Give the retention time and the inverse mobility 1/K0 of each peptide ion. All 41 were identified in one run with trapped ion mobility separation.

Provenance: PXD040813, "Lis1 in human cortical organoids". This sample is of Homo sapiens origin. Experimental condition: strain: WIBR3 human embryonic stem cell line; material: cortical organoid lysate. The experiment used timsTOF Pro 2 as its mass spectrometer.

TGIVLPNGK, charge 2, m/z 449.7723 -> 1/K0 0.752, RT 26.9 min
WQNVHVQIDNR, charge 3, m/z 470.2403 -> 1/K0 0.787, RT 29.0 min
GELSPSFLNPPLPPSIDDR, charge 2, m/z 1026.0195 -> 1/K0 1.145, RT 72.7 min
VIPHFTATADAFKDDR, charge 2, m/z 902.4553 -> 1/K0 1.145, RT 41.8 min
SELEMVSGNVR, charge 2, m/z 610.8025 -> 1/K0 0.887, RT 34.3 min
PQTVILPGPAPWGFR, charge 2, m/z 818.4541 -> 1/K0 0.987, RT 69.9 min
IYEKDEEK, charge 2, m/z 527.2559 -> 1/K0 0.842, RT 0.6 min
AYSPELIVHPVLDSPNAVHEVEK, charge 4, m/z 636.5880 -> 1/K0 0.918, RT 54.9 min
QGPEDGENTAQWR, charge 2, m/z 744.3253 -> 1/K0 0.947, RT 21.5 min
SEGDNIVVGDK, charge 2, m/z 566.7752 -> 1/K0 0.830, RT 18.4 min
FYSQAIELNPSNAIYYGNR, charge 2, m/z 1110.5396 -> 1/K0 1.216, RT 62.1 min
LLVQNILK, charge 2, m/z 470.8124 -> 1/K0 0.816, RT 50.8 min
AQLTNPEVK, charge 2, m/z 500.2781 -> 1/K0 0.808, RT 15.0 min
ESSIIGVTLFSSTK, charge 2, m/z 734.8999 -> 1/K0 0.975, RT 64.4 min
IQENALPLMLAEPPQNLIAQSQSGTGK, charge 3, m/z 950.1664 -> 1/K0 0.999, RT 79.1 min
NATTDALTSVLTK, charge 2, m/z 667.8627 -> 1/K0 0.930, RT 53.7 min
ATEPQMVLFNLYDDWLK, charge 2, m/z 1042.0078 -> 1/K0 1.144, RT 101.9 min
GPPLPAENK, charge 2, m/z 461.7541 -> 1/K0 0.766, RT 13.8 min
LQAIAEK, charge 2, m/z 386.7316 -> 1/K0 0.711, RT 10.4 min
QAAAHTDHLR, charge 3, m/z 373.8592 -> 1/K0 0.677, RT 0.3 min
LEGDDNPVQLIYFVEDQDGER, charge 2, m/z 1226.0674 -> 1/K0 1.204, RT 84.6 min
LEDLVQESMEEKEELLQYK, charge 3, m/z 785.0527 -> 1/K0 0.951, RT 62.6 min
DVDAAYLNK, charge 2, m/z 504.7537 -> 1/K0 0.791, RT 26.1 min
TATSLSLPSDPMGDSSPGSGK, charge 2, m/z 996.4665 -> 1/K0 1.105, RT 50.5 min
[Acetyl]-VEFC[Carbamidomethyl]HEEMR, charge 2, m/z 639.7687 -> 1/K0 0.928, RT 40.0 min
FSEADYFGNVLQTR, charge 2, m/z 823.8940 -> 1/K0 1.049, RT 62.1 min
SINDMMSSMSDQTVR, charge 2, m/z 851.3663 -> 1/K0 1.029, RT 50.4 min
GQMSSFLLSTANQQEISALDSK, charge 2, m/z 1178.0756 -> 1/K0 1.215, RT 67.2 min
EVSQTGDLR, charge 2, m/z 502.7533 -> 1/K0 0.773, RT 10.2 min
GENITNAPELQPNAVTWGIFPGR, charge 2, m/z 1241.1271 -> 1/K0 1.230, RT 75.6 min
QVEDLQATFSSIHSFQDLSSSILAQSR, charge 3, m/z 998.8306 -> 1/K0 1.022, RT 85.0 min
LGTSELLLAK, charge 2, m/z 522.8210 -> 1/K0 0.827, RT 45.3 min
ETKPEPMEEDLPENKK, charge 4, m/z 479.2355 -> 1/K0 0.761, RT 18.9 min
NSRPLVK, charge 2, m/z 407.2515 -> 1/K0 0.725, RT 3.3 min
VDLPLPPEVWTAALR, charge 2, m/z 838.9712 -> 1/K0 1.019, RT 87.6 min
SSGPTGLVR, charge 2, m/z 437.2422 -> 1/K0 0.743, RT 14.8 min
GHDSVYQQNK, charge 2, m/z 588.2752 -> 1/K0 0.837, RT 2.8 min
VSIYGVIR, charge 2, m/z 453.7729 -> 1/K0 0.781, RT 43.7 min
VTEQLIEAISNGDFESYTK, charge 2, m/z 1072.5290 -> 1/K0 1.150, RT 71.2 min
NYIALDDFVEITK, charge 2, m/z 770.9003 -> 1/K0 0.995, RT 71.7 min
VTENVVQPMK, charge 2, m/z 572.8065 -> 1/K0 0.850, RT 23.5 min